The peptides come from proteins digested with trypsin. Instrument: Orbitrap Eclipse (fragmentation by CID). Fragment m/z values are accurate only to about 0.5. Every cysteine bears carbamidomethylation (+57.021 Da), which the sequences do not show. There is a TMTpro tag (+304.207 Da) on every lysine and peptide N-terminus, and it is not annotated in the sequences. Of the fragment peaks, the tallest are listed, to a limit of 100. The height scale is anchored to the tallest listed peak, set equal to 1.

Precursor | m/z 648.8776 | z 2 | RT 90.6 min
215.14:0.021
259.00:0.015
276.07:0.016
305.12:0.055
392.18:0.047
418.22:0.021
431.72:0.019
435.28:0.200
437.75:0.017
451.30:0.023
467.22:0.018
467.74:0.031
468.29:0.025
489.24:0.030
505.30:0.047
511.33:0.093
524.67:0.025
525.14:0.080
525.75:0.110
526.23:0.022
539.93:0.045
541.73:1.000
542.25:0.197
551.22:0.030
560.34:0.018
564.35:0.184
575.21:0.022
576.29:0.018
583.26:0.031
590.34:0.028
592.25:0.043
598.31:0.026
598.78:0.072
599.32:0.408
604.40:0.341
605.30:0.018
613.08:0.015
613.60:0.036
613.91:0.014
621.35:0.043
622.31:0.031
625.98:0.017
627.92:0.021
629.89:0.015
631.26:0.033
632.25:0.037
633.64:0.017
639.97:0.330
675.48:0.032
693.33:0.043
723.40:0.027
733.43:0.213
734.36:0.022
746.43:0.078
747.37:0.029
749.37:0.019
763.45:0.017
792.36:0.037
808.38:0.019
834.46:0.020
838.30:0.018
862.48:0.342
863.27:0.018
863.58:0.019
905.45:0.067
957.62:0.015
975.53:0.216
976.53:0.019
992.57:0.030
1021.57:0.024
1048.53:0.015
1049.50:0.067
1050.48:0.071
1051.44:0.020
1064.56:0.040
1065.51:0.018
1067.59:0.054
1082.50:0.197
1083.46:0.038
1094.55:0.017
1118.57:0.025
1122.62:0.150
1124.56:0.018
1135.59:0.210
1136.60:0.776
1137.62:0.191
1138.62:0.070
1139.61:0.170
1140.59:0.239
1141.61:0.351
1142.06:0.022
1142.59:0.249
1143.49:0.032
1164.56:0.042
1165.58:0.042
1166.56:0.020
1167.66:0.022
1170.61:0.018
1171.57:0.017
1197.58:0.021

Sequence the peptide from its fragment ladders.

Taking the precursor at m/z 648.8776 with its charge of 2+, we get a neutral mass of 1295.741 Da.

y series, reading in from the C-terminus, initial value water plus a proton (19.018):
y(n) 435.28: +416.26 = a stretch of undetermined residues
y(n) 564.35: +129.07 = E
y(n) 693.33: +128.98 = E
y(n) 792.36: +99.03 = V
y(n) 905.45: +113.09 = L/I
Step from the final y ion to the whole peptide (MH+): 391.30 = S with the terminal +304.21

b ions, from the N-terminus, starting at a proton (1.007):
b1 392.18: +391.17 = S with the terminal +304.21
b2 505.30: +113.12 = L/I
b3 604.40: +99.10 = V
b4 733.43: +129.03 = E
b5 862.48: +129.05 = E
b6 975.53: +113.05 = L/I
b7 1122.62: +147.09 = F
Delta mass, final b ion to full peptide (MH+ minus water): 156.12 = R

Calculated mass 1295.741 Da; matched peptide SLVEEIFR. These steps cannot tell L from I.

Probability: 99%
Fragment matches:
mz,ion
435.28,y3
564.35,y4
693.33,y5
792.36,y6
905.45,y7
392.18,b1
505.30,b2
604.40,b3
733.43,b4
862.48,b5
975.53,b6
1122.62,b7
305.12,y2-NH3
418.22,y3-NH3
834.46,a5
639.97,parent-H2O²⁺
605.30,b3+i
734.36,b4+i
976.53,b6+i